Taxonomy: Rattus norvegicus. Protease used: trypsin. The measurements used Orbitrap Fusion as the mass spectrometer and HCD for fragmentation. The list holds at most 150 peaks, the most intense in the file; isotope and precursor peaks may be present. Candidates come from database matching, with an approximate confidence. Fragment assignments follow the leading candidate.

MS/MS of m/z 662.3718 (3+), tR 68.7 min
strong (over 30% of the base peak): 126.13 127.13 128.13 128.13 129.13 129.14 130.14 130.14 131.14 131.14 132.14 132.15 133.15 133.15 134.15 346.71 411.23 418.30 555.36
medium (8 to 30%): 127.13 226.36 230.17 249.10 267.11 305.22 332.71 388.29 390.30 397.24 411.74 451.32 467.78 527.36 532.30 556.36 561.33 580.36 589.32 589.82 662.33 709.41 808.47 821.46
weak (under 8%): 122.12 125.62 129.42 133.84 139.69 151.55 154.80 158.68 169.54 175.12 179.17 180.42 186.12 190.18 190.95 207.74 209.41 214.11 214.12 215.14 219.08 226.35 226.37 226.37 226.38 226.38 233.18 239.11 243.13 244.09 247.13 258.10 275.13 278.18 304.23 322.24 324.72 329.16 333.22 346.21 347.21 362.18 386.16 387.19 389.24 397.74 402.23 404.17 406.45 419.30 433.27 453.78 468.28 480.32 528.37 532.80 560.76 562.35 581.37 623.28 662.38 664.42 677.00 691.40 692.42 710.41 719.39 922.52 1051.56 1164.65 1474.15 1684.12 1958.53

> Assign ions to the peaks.
451.32 y(1) +K(+304.21), 580.36 y(2) +E, 709.41 y(3) +E, 808.47 y(4) +V, 922.52 y(5) +N, 1051.56 y(6) +E, 1164.65 y(7) +L, 418.30 b(1) +(+304.21)-L, 555.36 b(2) +H, 278.18 b(2)²⁺, 692.42 b(3) +H, 346.71 b(3)²⁺, 821.46 b(4) +E, 411.23 b(4)²⁺, 467.78 b(5)²⁺ +L, 532.30 b(6)²⁺ +E, 589.32 b(7)²⁺ +N, 562.35 y(2)-H2O, 691.40 y(3)-H2O, 402.23 b(4)-H2O²⁺, 390.30 a(1), 527.36 a(2), 664.42 a(3), 186.12 NV-CO internal, 214.12 NV internal, 215.14 EL-CO internal, 239.11 HE-CO internal, 243.13 EL internal, 244.09 EN internal, 247.13 HH-CO internal, 249.10 HE-H2O internal, 267.11 HE internal, 275.13 HH internal, 386.16 HHE-H2O internal, 404.17 HHE internal, 305.22 whole tag, 126.13 reporter, 127.13 reporter, 127.13 reporter, 128.13 reporter, 128.13 reporter, 129.13 reporter, 129.14 reporter, 130.14 reporter, 130.14 reporter, 131.14 reporter, 131.14 reporter, 132.14 reporter, 132.15 reporter, 133.15 reporter, 133.15 reporter, 134.15 reporter, 347.21 b(3)²⁺ M+1, 411.74 b(4)²⁺ M+1, 419.30 b(1) M+1, 468.28 b(5)²⁺ M+1, 528.37 a(2) M+1, 532.80 b(6)²⁺ M+1, 556.36 b(2) M+1, 581.37 y(2) M+1, 589.82 b(7)²⁺ M+1, 710.41 y(3) M+1

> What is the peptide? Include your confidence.
1. (+304.21)-LHHELENVEEK(+304.21) (99%)

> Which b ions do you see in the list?
b1, b2, b3, b4, b5, b6 and b7.

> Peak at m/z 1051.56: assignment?
mz=1051.56; ion=y(6); description=the last 6 residues (ENVEEK), charge 1+

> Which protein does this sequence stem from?
MTCL family member 3 (Mtcl3, A0ABK0L8H3), residues 448 to 458.